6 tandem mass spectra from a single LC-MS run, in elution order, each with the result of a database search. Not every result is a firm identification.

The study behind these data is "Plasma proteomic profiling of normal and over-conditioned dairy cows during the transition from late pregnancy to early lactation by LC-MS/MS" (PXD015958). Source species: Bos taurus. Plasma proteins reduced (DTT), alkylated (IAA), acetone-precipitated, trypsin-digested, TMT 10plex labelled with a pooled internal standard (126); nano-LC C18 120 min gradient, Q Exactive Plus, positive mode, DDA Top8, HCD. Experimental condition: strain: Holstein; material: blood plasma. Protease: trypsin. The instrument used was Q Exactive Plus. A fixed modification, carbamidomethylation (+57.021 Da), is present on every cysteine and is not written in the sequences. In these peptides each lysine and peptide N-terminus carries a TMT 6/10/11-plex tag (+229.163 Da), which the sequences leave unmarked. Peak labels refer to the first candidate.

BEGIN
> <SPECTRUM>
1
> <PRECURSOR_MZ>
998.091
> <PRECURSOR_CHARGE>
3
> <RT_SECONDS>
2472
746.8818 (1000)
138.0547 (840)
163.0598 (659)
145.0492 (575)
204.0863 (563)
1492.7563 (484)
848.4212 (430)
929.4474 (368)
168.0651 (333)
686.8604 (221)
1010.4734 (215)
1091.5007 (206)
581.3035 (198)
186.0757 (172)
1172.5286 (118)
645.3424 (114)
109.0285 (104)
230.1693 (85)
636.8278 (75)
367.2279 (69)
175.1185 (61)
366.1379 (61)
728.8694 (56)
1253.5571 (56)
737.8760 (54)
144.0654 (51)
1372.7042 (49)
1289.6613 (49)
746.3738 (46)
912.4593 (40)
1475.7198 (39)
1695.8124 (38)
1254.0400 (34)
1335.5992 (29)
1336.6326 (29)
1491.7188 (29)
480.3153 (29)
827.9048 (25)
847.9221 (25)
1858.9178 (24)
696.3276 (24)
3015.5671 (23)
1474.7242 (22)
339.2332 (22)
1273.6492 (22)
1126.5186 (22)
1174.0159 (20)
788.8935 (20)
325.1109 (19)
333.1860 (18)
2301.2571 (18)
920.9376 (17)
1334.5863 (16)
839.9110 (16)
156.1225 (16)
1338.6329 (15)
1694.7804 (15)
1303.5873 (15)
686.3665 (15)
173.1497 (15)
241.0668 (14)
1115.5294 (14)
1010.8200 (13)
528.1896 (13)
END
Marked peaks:
mz,ion
746.8818,Y1²⁺
138.0547,ox HexNAc fragment
204.0863,ox HexNAc
1492.7563,Y1
848.4212,Y2²⁺
929.4474,Y3²⁺
168.0651,ox HexNAc-2H2O
1010.4734,Y4²⁺
1091.5007,Y5²⁺
581.3035,y5
186.0757,ox HexNAc-H2O
645.3424,Y0²⁺
230.1693,whole tag
367.2279,b1
175.1185,y1
366.1379,ox HexHexNAc
144.0654,ox HexNAc fragment
1289.6613,Y0
480.3153,b2
696.3276,y6
339.2332,a1
333.1860,y3
528.1896,ox Hex2HexNAc
First choice: HLN(HexNAc2Hex8)DTFSAR (very likely, 90%)
Calculated mass: 2991.2540 Da
Explained intensity: 67%
Measured neutral mass: 2991.251 Da
Residues the ladder does not order: T5-F6, S7-A8

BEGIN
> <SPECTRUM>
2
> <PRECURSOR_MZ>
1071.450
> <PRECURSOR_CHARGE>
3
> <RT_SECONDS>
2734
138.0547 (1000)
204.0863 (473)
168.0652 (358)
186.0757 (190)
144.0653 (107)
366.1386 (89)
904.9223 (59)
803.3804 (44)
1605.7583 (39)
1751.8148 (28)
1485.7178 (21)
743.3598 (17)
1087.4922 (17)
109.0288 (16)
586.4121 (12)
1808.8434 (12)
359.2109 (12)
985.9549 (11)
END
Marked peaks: none
First choice: no confident match
Measured neutral mass: 3211.328 Da

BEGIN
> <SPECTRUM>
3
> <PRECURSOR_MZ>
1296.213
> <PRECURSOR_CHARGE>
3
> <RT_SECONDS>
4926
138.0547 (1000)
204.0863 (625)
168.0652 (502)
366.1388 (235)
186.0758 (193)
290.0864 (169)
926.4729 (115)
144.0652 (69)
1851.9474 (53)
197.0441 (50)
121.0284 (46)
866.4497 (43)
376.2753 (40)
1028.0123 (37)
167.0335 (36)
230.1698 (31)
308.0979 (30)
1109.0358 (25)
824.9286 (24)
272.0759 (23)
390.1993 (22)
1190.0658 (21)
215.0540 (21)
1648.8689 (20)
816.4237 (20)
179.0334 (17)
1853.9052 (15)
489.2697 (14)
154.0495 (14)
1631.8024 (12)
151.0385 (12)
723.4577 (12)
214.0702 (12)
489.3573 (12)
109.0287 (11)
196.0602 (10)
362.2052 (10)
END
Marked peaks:
mz,ion
138.0547,ox HexNAc fragment
204.0863,ox HexNAc
168.0652,ox HexNAc-2H2O
366.1388,ox HexHexNAc
186.0758,ox HexNAc-H2O
290.0864,ox NeuGc-H2O
926.4729,Y1²⁺
144.0652,ox HexNAc fragment
1851.9474,Y1
376.2753,y1
1028.0123,Y2²⁺
230.1698,whole tag
308.0979,ox NeuGc
1109.0358,Y3²⁺
824.9286,Y0²⁺
390.1993,b1
1190.0658,Y4²⁺
1648.8689,Y0
489.2697,b2
723.4577,y4
489.3573,y2
362.2052,a1
First choice: CVYN(HexNAc4Hex5NeuGc2)CSFIK at M+1 (very likely, 90%)
Calculated mass: 3884.6141 Da
Explained intensity: 90%
Measured neutral mass: 3885.617 Da (M+1 peak)
Residues the ladder does not order: Y3-C5, S6-F7

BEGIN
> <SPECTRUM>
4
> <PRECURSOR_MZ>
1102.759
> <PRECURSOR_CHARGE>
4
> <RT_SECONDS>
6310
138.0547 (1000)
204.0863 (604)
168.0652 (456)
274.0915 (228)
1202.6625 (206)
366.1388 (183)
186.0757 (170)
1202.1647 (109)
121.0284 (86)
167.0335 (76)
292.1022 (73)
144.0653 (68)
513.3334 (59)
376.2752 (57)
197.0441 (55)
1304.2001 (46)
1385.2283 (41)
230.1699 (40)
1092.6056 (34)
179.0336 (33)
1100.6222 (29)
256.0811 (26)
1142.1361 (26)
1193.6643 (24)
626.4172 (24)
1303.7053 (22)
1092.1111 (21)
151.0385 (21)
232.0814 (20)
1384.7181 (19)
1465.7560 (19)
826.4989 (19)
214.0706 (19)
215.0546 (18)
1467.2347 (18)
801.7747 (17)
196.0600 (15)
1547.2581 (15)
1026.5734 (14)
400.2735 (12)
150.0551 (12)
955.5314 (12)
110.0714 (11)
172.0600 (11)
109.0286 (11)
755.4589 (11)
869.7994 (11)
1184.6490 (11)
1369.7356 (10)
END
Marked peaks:
mz,ion
138.0547,ox HexNAc fragment
204.0863,ox HexNAc
168.0652,ox HexNAc-2H2O
274.0915,ox NeuAc-H2O
1202.6625,Y1²⁺+i
366.1388,ox HexHexNAc
186.0757,ox HexNAc-H2O
1202.1647,Y1²⁺
292.1022,ox NeuAc
144.0653,ox HexNAc fragment
513.3334,y2
376.2752,y1
1304.2001,Y2²⁺+i
1385.2283,Y3²⁺+i
230.1699,whole tag
1100.6222,Y0²⁺
626.4172,y3
1303.7053,Y2²⁺
1384.7181,Y3²⁺
1465.7560,Y4²⁺
826.4989,y5
801.7747,Y1³⁺
1026.5734,y7
400.2735,b2
955.5314,y6
110.0714,immonium H
755.4589,y4
1369.7356,y10
First choice: GLGFNLTELAEAEIHK with an N-glycan of about 2206 Da, composition not settled, taking the precursor as the M+2 isotope peak (very likely, 90%)
Measured neutral mass: 4407.007 Da

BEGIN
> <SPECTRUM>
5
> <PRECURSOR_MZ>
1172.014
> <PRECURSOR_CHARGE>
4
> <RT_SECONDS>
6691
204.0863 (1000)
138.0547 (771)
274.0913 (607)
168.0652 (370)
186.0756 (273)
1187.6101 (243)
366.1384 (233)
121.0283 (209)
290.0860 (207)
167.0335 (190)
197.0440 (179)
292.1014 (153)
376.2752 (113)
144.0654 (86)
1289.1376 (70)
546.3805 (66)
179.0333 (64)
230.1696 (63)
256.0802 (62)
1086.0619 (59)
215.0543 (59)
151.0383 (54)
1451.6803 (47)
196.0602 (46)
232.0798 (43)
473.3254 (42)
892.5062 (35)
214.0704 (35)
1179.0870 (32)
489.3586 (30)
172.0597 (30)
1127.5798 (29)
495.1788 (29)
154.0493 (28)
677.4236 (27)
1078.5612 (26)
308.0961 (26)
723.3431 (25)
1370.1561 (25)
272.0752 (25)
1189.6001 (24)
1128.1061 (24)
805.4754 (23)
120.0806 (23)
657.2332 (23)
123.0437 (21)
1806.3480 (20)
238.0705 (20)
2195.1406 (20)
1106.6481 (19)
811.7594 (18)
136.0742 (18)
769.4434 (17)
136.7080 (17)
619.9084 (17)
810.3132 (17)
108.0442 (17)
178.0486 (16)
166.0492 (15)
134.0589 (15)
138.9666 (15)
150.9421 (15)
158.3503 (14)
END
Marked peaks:
mz,ion
204.0863,ox HexNAc
138.0547,ox HexNAc fragment
274.0913,ox NeuAc-H2O
168.0652,ox HexNAc-2H2O
186.0756,ox HexNAc-H2O
1187.6101,Y1²⁺
366.1384,ox HexHexNAc
290.0860,ox NeuGc-H2O
292.1014,ox NeuAc
376.2752,y1
144.0654,ox HexNAc fragment
1289.1376,Y2²⁺
546.3805,y3
230.1696,whole tag
1086.0619,Y0²⁺
892.5062,y6
489.3586,y2
677.4236,y4
308.0961,ox NeuGc
723.3431,b4
1370.1561,Y3²⁺
805.4754,y5
657.2332,ox HexHexNAcNeuAc
1106.6481,y8
136.0742,immonium Y
First choice: SNYELN(HexNAc4Hex5NeuAc2NeuGc1)DTLSQMGIK at M+2 (very likely, 90%)
Calculated mass: 4681.9973 Da
Explained intensity: 74%
Measured neutral mass: 4684.027 Da (M+2 peak)
Residues the ladder does not order: S1-E4, L5-D7, T8-L9

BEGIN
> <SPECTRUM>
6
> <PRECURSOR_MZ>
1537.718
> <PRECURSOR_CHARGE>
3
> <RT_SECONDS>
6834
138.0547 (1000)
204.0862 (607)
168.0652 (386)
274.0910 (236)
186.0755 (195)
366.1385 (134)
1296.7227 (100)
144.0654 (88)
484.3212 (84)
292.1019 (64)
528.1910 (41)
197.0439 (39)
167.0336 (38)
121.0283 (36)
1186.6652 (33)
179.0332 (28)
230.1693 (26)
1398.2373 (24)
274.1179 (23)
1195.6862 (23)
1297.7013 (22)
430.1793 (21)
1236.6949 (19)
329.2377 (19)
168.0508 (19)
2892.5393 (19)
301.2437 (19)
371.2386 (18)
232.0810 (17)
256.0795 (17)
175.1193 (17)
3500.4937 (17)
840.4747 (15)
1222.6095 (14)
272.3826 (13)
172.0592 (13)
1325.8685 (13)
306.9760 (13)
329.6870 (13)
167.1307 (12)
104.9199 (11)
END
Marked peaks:
mz,ion
138.0547,ox HexNAc fragment
204.0862,ox HexNAc
168.0652,ox HexNAc-2H2O
274.0910,ox NeuAc-H2O
186.0755,ox HexNAc-H2O
366.1385,ox HexHexNAc
1296.7227,Y1²⁺
144.0654,ox HexNAc fragment
484.3212,y4
292.1019,ox NeuAc
528.1910,ox Hex2HexNAc
230.1693,whole tag
1398.2373,Y2²⁺
329.2377,b1
301.2437,a1
371.2386,y3
175.1193,y1
First choice: VTNETLTLTFTVLQDIPVR carrying about 2222 Da of N-glycan of unsettled composition (very likely, 90%)
Measured neutral mass: 4610.132 Da